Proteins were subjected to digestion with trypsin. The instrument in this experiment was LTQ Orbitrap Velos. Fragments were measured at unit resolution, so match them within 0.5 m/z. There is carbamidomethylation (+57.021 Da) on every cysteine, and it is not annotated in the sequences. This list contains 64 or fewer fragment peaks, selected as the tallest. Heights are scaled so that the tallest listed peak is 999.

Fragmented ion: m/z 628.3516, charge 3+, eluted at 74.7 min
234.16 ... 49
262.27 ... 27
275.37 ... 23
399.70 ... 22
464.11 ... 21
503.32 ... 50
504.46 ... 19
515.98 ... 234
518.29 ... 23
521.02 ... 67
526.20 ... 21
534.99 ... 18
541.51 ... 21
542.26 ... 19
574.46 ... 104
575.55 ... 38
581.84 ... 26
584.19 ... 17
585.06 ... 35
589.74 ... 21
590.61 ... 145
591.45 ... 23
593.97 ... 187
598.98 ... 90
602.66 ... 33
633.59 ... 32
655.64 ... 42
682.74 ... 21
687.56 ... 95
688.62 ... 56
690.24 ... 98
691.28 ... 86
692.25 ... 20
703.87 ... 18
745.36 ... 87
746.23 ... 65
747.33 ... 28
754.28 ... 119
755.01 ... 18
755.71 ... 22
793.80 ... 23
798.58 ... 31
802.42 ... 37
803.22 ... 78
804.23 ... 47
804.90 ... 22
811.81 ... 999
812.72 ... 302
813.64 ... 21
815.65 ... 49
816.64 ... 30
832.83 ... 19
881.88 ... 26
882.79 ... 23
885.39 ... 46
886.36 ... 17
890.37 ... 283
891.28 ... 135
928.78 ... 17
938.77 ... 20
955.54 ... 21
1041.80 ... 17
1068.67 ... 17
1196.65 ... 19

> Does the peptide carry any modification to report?
Nope.

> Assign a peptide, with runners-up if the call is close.
1) NFDQLSHLLQIAVEKK [0.99]

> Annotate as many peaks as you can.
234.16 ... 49 [a2]
262.27 ... 27 [b2]
275.37 ... 23 [y2]
399.70 ... 22 [unknown]
464.11 ... 21 [unknown]
503.32 ... 50 [unknown]
504.46 ... 19 [unknown]
515.98 ... 234 [unknown]
518.29 ... 23 [unknown]
521.02 ... 67 [unknown]
526.20 ... 21 [unknown]
534.99 ... 18 [unknown]
541.51 ... 21 [unknown]
542.26 ... 19 [unknown]
574.46 ... 104 [y5]
575.55 ... 38 [y5 M+1]
581.84 ... 26 [unknown]
584.19 ... 17 [unknown]
585.06 ... 35 [unknown]
589.74 ... 21 [unknown]
590.61 ... 145 [unknown]
591.45 ... 23 [unknown]
593.97 ... 187 [unknown]
598.98 ... 90 [b10^2+]
602.66 ... 33 [unknown]
633.59 ... 32 [y11^2+]
655.64 ... 42 [b11^2+]
682.74 ... 21 [unknown]
687.56 ... 95 [y6]
688.62 ... 56 [y6 M+1]
690.24 ... 98 [y12^2+]
691.28 ... 86 [unknown]
692.25 ... 20 [unknown]
703.87 ... 18 [unknown]
745.36 ... 87 [y13-18^2+ or y13-17^2+]
746.23 ... 65 [unknown]
747.33 ... 28 [unknown]
754.28 ... 119 [y13^2+]
755.01 ... 18 [unknown]
755.71 ... 22 [unknown]
793.80 ... 23 [unknown]
798.58 ... 31 [y7-17]
802.42 ... 37 [unknown]
803.22 ... 78 [unknown]
804.23 ... 47 [unknown]
804.90 ... 22 [unknown]
811.81 ... 999 [y14^2+]
812.72 ... 302 [unknown]
813.64 ... 21 [unknown]
815.65 ... 49 [y7]
816.64 ... 30 [y7 M+1]
832.83 ... 19 [unknown]
881.88 ... 26 [unknown]
882.79 ... 23 [unknown]
885.39 ... 46 [unknown]
886.36 ... 17 [unknown]
890.37 ... 283 [unknown]
891.28 ... 135 [unknown]
928.78 ... 17 [unknown]
938.77 ... 20 [unknown]
955.54 ... 21 [b8]
1041.80 ... 17 [y9]
1068.67 ... 17 [b9]
1196.65 ... 19 [b10]

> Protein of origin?
Outer dynein arm docking complex subunit 2 (ARMC4, A0A8V0XG65), residues 146 to 161.

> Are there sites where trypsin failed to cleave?
Number missed: 1, directly after K15.

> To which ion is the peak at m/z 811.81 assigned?
That's y14^2+ at m/z 811.81, in other words the last 14 residues (DQLSHLLQIAVEKK), charge 2+.